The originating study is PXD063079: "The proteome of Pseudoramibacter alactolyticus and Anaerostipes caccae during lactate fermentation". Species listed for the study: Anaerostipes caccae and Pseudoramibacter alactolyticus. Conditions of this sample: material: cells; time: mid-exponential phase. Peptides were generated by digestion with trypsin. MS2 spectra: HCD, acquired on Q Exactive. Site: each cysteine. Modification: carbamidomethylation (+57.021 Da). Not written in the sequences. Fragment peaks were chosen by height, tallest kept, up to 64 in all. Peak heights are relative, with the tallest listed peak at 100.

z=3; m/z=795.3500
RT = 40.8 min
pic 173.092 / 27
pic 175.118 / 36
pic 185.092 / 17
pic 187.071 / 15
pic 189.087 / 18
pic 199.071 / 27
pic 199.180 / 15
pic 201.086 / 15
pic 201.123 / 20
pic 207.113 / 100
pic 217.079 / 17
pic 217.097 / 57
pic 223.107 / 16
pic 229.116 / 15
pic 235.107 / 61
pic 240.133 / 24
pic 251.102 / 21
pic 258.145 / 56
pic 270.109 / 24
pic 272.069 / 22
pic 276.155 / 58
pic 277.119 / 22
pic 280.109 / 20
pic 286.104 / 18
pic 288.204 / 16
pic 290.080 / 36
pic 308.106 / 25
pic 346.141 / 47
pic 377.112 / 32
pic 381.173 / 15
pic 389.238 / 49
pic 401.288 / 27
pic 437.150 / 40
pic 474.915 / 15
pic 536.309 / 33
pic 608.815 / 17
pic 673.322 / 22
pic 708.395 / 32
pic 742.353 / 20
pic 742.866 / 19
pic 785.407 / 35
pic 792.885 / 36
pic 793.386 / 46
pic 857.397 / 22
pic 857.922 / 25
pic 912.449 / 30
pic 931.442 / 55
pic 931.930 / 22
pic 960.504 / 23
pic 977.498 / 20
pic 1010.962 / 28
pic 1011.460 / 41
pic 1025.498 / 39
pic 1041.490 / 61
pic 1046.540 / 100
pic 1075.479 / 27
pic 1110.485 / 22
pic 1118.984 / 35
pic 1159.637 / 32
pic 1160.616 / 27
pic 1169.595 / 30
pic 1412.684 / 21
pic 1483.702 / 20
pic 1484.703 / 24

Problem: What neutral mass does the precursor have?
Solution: It comes to 2383.028 Da, via (m/z − 1.00728) × 3.

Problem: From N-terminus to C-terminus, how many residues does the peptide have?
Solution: The peptide is 20 residues long.

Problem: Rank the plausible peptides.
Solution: FSECFETADQKEGM[+15.9949]TAFLEK
Match confidence: firm, 99%
Close rivals: none in contention

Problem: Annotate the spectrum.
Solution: int. TA 173.092, int. AD 187.071, a2 207.113, b2-18 217.097, b2 235.107, y2-18 258.145, int. EC-18 272.069, y2 276.155, int. FE 277.119, int. CF-28 280.109, int. EC 290.080, int. CF 308.106, b3-18 346.141, int. SEC 377.112, y3 389.238, int. ECF 437.150, y4 536.309, y6 708.395, y13^2 742.353, y14^2 792.885, y14^2 isotope 793.386, y15^2 857.397, y8 912.449, y9-64 977.498, y17^2 1010.962, y17^2 isotope 1011.460, y9 1041.490, y18^2 1075.479, b19-18^2 1110.485, y19^2 1118.984, y10 1169.595, y12 1412.684, y13 1483.702, y13 isotope 1484.703

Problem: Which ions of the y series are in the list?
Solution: y2, y3, y4, y6, y8, y9, y10, y12, y13, y14, y15, y17, y18 and y19.

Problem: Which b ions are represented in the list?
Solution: b2.